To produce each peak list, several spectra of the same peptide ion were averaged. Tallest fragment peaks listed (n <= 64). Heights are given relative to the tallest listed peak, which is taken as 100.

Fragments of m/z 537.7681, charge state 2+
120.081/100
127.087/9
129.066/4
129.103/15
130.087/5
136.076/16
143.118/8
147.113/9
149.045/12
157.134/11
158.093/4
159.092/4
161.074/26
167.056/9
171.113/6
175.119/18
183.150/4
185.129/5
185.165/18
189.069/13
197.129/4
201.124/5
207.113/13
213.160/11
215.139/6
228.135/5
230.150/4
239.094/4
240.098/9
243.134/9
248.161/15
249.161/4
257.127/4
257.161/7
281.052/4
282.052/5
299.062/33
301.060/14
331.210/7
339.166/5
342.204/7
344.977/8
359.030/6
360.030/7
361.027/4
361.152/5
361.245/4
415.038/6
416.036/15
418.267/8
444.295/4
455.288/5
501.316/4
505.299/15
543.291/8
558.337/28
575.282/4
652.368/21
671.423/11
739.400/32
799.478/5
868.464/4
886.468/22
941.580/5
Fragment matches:
m/z 120.081: imm. F
m/z 739.400: y7
m/z 161.074: a2
m/z 886.468: y8
m/z 652.368: y6
m/z 505.299: y5
m/z 248.161: y2
m/z 129.103: y1-H2O
m/z 189.069: b2
m/z 147.113: y1
m/z 418.267: y4
m/z 130.087: y1-NH3
m/z 868.464: y8-H2O
m/z 361.245: y3
m/z 230.150: y2-H2O
m/z 249.161: y2 isotope
Best hit: GMFSFSGLTK
Estimated confidence: 0.99
Explained intensity: 43% | Cleavages seen: 8 of 9 | From protein: Aspartate aminotransferase (aspC, P00509) | Protein positions: 346-355 | Protein's organism: Escherichia coli | Order not shown by the fragments: G1-M2

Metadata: Species sampled: Escherichia coli. Fragmentation type: HCD.